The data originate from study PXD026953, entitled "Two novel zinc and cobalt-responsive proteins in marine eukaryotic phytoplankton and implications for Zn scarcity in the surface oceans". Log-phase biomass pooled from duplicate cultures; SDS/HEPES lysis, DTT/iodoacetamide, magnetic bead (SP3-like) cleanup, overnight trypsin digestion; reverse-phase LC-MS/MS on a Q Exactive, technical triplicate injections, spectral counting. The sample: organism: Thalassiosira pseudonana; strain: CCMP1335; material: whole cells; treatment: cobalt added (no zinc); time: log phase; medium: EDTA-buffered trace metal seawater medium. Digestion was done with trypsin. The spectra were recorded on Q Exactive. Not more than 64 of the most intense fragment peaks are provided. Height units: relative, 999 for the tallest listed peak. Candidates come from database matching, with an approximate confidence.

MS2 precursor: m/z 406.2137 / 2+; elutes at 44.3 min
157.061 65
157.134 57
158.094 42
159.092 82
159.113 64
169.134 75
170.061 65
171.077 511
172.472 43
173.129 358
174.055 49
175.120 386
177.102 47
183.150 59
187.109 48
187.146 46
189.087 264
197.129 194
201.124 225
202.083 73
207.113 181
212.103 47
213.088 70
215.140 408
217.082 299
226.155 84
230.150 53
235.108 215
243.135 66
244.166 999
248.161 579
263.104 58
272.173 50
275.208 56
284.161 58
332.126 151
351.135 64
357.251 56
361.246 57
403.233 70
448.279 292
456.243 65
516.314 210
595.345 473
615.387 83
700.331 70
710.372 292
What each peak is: a(2) = 189.087, b(2) = 217.082, y(2)-H2O = 230.150, y(2) = 248.161, y(3) = 361.246, y(4) = 448.279, y(5) = 595.345, y(6) = 710.372
Peptide: TDFSITK (almost certain, 98%)
Mods: none | Formula: C36H58N8O13 | Calculated monoisotopic mass: 810.4123 Da | Intensity explained: 29% | Bond coverage: 5 of 6 | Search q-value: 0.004 | Observed mass: 810.413 Da | Order taken from the database: T6-K7